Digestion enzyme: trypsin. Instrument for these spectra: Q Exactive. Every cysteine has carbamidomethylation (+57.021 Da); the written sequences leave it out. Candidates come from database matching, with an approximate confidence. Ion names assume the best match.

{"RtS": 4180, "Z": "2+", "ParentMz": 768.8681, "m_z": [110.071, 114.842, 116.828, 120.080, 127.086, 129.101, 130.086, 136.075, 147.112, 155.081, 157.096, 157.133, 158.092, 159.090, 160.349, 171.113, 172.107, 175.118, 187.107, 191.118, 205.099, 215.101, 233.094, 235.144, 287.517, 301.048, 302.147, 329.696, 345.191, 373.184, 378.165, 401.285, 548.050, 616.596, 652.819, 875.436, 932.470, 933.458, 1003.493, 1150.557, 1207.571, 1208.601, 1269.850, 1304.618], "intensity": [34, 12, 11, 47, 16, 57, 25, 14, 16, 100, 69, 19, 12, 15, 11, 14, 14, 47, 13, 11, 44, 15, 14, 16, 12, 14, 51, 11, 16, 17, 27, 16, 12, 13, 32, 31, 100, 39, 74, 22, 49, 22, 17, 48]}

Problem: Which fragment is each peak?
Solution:
120.080,F immonium
158.092,y1-NH3+
175.118,y1+
205.099,a2+
233.094,b2+
302.147,a3+
373.184,internal-PGFA
401.285,y3+
652.819,y12++
875.436,y7+
932.470,y8+
1003.493,y9+
1150.557,y10+
1207.571,y11+
1304.618,y12+

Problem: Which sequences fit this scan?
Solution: {"TMPGFAGSEEELLR": "very strong, 99%"}

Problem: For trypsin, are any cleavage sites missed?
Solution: Missed sites: 0.